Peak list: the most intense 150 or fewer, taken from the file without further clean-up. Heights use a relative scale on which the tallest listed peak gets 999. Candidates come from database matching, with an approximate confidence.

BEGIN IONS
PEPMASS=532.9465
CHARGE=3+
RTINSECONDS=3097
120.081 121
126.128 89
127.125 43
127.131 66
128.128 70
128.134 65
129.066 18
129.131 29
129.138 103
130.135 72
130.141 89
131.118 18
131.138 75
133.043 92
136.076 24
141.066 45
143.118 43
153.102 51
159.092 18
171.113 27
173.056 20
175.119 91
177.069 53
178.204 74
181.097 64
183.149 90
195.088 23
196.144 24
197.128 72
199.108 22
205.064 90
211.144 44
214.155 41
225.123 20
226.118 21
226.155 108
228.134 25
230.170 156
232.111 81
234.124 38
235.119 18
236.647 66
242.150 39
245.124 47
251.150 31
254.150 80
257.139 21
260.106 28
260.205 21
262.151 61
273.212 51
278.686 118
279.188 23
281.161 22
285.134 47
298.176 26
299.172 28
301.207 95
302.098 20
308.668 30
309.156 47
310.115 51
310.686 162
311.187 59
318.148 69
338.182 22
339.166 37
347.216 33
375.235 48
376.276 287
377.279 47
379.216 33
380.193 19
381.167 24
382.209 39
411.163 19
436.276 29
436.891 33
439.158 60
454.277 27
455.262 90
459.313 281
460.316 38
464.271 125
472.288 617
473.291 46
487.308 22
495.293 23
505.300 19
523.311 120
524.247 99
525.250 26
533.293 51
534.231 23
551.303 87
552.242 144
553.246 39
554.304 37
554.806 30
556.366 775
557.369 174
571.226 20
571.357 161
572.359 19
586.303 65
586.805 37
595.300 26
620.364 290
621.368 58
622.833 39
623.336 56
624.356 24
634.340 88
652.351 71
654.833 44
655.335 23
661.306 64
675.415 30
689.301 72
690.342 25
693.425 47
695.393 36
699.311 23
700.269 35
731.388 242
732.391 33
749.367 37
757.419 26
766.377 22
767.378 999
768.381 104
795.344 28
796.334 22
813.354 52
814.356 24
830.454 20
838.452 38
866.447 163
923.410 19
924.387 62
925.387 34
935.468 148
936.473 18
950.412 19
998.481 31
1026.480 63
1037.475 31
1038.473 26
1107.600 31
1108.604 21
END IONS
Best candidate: [+229.1629]-AYSTDVC[+57.0215]VPISR [almost certain]
Elemental formula: C66[13C]4H114N17[15N]O22S
Precursor error: -0.2 ppm
Matched intensity: 43%
Cleavages seen: 11 of 11
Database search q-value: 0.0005
Source protein: Probable D-lactate dehydrogenase, mitochondrial (Ldhd, Q7TNG8)
Taxon: Mus musculus
Observed mass: 1595.818 Da
Residues the ladder does not order: none
Fragment matches: 767.38 (b5), 472.29 (y4), 731.39 (y6), 866.45 (b6), 571.36 (y5), 230.17 (intact tag), 464.27 (b2), 523.31 (a3), 768.38 (b5 iso1), 129.14 (reporter), 301.21 (b1), 133.04 (imm(C(cam))), 175.12 (y1), 455.26 (y4-NH3), 130.14 (reporter), 126.13 (reporter), 634.34 (b4-H2O), 551.30 (b3), 131.14 (reporter), 130.14 (reporter), 652.35 (b4), 128.13 (reporter), 127.13 (reporter), 236.65 (y4 2+), 128.13 (reporter), 1026.48 (b7), 262.15 (y2), 273.21 (a1), 375.24 (y3), 245.12 (y2-NH3), 473.29 (y4 iso1), 127.13 (reporter), 838.45 (a6), 749.37 (b5-H2O), 732.39 (y6 iso1), 998.48 (a7), 129.13 (reporter), 436.28 (a2), 454.28 (y4-H2O), 298.18 (PIS internal), 228.13 (y4-NH3 2+), 136.08 (imm(Y)), 624.36 (a4), 830.45 (y7), 572.36 (y5 iso1)

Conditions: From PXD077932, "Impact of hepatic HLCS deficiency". The origin of the sample is Mus musculus. Conditions of this sample: run type: fraction series; material: liver; genotype: Hlcs floxed; time: 24 h fasted; tmt mix: eGFP-injected control and iCre-injected Hlcs liver knockout; fraction: 15. For digestion, trypsin was used. Instrument = Orbitrap Fusion Lumos; fragmentation = HCD.